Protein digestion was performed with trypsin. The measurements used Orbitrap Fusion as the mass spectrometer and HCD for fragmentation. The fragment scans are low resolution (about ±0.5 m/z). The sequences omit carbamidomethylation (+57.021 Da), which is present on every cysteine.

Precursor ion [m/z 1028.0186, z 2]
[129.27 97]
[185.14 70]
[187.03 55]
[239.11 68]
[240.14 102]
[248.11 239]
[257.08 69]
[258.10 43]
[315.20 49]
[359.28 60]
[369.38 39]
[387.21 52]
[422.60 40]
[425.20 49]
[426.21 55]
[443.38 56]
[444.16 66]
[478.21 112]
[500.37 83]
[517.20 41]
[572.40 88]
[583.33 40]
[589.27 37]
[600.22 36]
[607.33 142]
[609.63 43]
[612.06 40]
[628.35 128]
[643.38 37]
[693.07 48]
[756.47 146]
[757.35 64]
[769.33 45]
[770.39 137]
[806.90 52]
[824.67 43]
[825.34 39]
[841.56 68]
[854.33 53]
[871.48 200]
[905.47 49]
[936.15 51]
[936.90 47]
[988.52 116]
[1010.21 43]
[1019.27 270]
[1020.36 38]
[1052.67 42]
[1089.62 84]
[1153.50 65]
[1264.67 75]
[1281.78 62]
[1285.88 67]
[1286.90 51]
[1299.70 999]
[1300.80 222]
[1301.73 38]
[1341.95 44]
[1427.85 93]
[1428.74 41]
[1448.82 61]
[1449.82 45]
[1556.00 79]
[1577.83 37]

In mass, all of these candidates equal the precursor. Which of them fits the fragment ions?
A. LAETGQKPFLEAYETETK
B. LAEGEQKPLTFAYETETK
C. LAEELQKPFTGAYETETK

B. b and y ions with a match: 14 for A, 20 for B and 15 for C.

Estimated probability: 0.95
Peak labels:
  129.27 y1-H2O
  185.14 b2
  248.11 y2
  359.28 y3-H2O
  478.21 y4
  500.37 b5
  589.27 y5-H2O
  600.22 a6
  607.33 y5
  628.35 b6
  756.47 b7
  757.35 b7 iso1
  770.39 y6
  841.56 y7
  871.48 y15 2+
  936.15 y16 2+
  988.52 y8
  1019.27 p-H2O 2+
  1089.62 y9
  1281.78 y11-H2O
  1285.88 b12
  1286.90 b12 iso1
  1299.70 y11
  1300.80 y11 iso1
  1427.85 y12
  1428.74 y12 iso1
  1448.82 b13
  1449.82 b13 iso1
  1556.00 y13
  1577.83 b14